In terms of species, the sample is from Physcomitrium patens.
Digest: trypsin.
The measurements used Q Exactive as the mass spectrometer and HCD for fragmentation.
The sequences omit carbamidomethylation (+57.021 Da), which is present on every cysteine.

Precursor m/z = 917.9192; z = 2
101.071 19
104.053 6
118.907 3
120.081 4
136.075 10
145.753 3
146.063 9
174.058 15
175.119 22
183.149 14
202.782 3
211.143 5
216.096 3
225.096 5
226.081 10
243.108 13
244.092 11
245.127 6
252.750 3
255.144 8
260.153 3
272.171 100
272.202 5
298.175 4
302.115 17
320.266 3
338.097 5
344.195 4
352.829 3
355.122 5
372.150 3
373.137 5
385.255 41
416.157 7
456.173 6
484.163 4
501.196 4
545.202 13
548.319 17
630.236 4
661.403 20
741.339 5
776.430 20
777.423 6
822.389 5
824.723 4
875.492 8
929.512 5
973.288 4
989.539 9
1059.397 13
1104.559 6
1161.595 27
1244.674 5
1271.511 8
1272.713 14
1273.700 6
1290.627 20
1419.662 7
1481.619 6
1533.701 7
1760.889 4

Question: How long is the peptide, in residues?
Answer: Peptide length = 15 residues.

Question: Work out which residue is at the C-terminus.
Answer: Arginine (R)

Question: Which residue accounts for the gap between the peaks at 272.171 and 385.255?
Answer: Between the peaks lies a gap of 113.084, matching leucine or isoleucine (L/I), for which the residue mass is 113.084.

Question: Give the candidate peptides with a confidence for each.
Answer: [+42.0106]-MQNEEGDNVDLYIPR
Probability: 0.99

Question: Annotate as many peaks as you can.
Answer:
101.071,imm Q
104.053,imm M
136.075,imm Y
146.063,a1+
174.058,b1+
175.119,y1+
183.149,internal IP-CO
211.143,internal IP
216.096,internal NE-CO
226.081,internal NE-H2O
243.108,internal QN
244.092,internal NE
255.144,y2-NH3+
272.171,y2+
302.115,b2+
355.122,internal NEE-H2O
372.150,internal QNE
373.137,internal NEE
385.255,y3+
416.157,b3+
501.196,internal QNEE
545.202,b4+
548.319,y4+
661.403,y5+
776.430,y6+
822.389,y14-H2O++
875.492,y7+
989.539,y8+
1059.397,b9+
1104.559,y9+
1161.595,y10+
1290.627,y11+
1419.662,y12+
1533.701,y13+

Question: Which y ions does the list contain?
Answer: y1, y2, y3, y4, y5, y6, y7, y8, y9, y10, y11, y12 and y13.